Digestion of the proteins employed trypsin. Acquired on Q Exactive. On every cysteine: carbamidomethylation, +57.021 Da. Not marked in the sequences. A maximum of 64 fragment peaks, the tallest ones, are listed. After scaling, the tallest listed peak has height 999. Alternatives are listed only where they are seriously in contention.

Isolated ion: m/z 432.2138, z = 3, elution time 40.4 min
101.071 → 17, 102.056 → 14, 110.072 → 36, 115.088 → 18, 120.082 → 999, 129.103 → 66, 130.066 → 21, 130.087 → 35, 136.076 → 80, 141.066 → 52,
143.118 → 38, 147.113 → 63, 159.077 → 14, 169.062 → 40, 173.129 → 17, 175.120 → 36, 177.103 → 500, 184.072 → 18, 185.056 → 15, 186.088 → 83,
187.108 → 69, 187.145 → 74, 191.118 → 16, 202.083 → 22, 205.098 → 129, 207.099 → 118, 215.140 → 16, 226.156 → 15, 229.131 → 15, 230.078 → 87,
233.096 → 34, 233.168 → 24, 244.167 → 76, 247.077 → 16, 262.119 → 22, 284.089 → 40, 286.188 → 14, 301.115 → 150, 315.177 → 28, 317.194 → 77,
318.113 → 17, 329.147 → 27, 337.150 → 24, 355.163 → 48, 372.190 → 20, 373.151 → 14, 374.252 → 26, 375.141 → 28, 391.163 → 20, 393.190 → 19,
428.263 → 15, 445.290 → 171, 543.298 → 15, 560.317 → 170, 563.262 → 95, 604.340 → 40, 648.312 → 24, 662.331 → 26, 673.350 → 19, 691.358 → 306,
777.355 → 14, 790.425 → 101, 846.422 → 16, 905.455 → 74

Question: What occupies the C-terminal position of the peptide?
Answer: That is lysine (K).

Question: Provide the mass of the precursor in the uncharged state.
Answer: 1293.620 Da, where the mass equals 3 times (m/z − 1.00728).

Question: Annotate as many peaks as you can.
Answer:
  147.113 y1
  374.252 y3
  445.290 y4
  560.317 y5
  691.358 y6
  790.425 y7
  905.455 y8
  205.098 b2
  129.103 y1-H2O
  130.087 y1-NH3
  286.188 y2-NH3
  428.263 y4-NH3
  673.350 y6-H2O
  373.151 b4-NH3
  177.103 a2
  186.088 internal AN
  202.083 internal ND-CO
  230.078 internal ND
  247.077 internal MD
  301.115 internal AND
  318.113 internal MDA
  329.147 internal NDV
  120.082 imm(F)

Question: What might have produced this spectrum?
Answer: GFANDVMDAARK
Confidence: high, 99%

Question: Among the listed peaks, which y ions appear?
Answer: y1, y3, y4, y5, y6, y7 and y8.

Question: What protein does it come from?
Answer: P-II family nitrogen regulator (TPHV1_70038, A0A0B7H1R9, Treponema phagedenis), residues 114 to 125 (other genes whose proteins hold it: 1).

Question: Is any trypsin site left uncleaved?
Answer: 1 skipped, after R11.